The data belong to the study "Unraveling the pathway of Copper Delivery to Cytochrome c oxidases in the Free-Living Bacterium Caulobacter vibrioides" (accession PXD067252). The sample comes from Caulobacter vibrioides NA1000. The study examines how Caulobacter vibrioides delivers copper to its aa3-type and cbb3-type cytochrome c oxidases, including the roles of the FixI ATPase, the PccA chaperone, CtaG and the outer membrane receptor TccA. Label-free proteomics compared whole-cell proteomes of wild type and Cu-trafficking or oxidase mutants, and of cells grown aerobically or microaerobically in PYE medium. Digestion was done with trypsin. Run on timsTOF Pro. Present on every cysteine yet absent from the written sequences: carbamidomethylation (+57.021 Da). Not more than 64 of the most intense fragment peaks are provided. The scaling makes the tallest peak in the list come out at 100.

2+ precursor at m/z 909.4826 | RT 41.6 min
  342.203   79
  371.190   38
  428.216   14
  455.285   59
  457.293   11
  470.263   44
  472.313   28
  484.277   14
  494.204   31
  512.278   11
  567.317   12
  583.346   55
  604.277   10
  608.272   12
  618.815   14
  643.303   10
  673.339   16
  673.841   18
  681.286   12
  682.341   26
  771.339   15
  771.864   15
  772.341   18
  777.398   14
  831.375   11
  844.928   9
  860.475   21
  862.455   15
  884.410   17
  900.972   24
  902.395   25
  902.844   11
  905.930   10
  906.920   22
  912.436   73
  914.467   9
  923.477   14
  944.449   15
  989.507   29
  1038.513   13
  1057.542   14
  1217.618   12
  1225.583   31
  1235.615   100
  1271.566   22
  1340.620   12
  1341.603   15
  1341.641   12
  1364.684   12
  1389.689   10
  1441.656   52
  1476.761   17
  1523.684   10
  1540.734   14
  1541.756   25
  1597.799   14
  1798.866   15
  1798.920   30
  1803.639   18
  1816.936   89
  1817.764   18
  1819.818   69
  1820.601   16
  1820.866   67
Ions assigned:
ion	m/z
y7	923.477
y10	1235.615
y11++	682.341
y12	1476.761
b3	342.203
b4	455.285
b5	583.346
y10-H2O	1217.618
y11-H2O++	673.339
prec-NH3++	900.972
internal-EIQ	371.190
internal-IEIQ	484.277
y11-H2O++ 13C	673.841
Ranked matches:
1) VIEIQPTNFTSQWVR | 90%
Monoisotopic mass: 1816.9472 Da; Source protein: Capsular polysaccharide biosynthesis protein (CCNA_01924, A0A0H3C935); Location: 316-330; Taxon: Caulobacter vibrioides; Precursor neutral mass: 1816.951 Da